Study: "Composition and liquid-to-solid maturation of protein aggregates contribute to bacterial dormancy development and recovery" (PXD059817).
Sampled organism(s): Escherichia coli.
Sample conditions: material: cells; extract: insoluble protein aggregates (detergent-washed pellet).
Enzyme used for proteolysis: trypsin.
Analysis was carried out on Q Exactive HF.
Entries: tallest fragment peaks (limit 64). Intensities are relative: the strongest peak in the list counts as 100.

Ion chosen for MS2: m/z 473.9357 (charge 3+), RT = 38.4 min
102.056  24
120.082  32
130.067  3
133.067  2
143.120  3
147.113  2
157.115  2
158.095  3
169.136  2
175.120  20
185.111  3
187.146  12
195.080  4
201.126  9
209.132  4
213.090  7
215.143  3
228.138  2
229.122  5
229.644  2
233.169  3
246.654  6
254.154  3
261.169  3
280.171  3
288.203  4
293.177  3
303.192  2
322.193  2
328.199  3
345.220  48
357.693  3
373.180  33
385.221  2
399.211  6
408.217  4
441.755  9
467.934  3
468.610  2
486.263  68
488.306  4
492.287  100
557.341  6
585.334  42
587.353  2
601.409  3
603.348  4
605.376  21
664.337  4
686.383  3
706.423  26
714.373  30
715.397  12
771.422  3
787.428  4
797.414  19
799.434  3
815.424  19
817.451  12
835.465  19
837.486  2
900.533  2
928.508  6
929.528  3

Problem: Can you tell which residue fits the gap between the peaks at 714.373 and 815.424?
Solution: The gap comes to 101.051. The residue that fits is threonine (T), residue mass 101.048.

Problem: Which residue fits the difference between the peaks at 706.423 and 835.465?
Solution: For a gap of 129.042, the match is glutamate (E), with residue mass 129.043.

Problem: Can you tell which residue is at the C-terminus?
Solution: Arginine [R].

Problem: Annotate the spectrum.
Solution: y1 175.12; y2 288.20; y3 345.22; y4 492.29; y4++ 246.65; y5 605.38; y5++ 303.19; y6 706.42; y7 835.47; b3 373.18; b4 486.26; b5 585.33; b5++ 293.18; b6 714.37; b6++ 357.69; b7 815.42; b7++ 408.22; b8 928.51; y1-NH3 158.10; y3-NH3 328.20; y7-H2O 817.45; b7-H2O 797.41; b7-H2O++ 399.21; a5 557.34; a6 686.38; a7 787.43; precursor-H2O+++ 467.93; Imm-E 102.06; Imm-F 120.08

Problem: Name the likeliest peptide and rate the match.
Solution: RTDIVETLFGIR
P(correct): 0.99
Other possibilities: -

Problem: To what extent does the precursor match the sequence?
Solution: The error is -2.0 ppm, given a calculated m/z of 473.9367.